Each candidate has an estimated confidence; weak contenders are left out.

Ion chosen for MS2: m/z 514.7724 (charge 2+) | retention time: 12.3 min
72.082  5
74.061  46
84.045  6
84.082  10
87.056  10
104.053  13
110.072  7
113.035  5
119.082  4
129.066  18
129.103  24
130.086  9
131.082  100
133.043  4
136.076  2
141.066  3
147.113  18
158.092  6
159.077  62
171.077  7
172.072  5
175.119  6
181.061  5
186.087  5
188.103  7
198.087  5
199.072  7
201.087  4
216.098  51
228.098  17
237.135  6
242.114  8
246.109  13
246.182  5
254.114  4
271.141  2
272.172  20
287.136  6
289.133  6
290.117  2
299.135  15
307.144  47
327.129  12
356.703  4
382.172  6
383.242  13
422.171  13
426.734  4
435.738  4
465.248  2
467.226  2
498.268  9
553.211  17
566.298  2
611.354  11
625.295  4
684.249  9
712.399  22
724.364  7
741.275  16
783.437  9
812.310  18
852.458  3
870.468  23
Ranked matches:
1. SASATLDHVK: 0.99
Backbone bonds with an ion: 8 of 9
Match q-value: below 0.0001
Source protein: FHA domain protein (MXAN_1361, Q1DCK5)
Protein positions: 491-500
Measured neutral mass: 1027.530 Da
Order taken from the database: S1-A2
Ion assignments: imm V = 72.082; imm T = 74.061; imm K-17 = 84.082; imm H = 110.072; y(1)-18 = 129.103; y(1)-17 = 130.086; a(2) = 131.082; b(2)-18 = 141.066; y(1) = 147.113; b(2) = 159.077; b(3)-18 = 228.098; int(HV) = 237.135; b(3) = 246.109; y(2) = 246.182; b(4)-18 = 299.135; y(6)(2+) = 356.703; y(3) = 383.242; y(8)-18(2+) = 426.734; y(8)(2+) = 435.738; int(LDHV) = 465.248; int(TLDH) = 467.226; y(4) = 498.268; y(5) = 611.354; y(6) = 712.399; y(7) = 783.437; y(8)-18 = 852.458; y(8) = 870.468
Likely interfering peptide: TNAGMMDC[Carbamidomethyl]K, charge 2, m/z 514.20; its peaks: b(2) = 216.098; b(3) = 287.136; y(2) = 307.144; y(3) = 422.171; y(4) = 553.211; y(5) = 684.249; y(6) = 741.275; y(7) = 812.310

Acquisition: Sample organism: Myxococcus xanthus DK 1622. Recorded for this sample: strain: DK1622 derivative. The proteins were cleaved with trypsin. Measured on Q Exactive.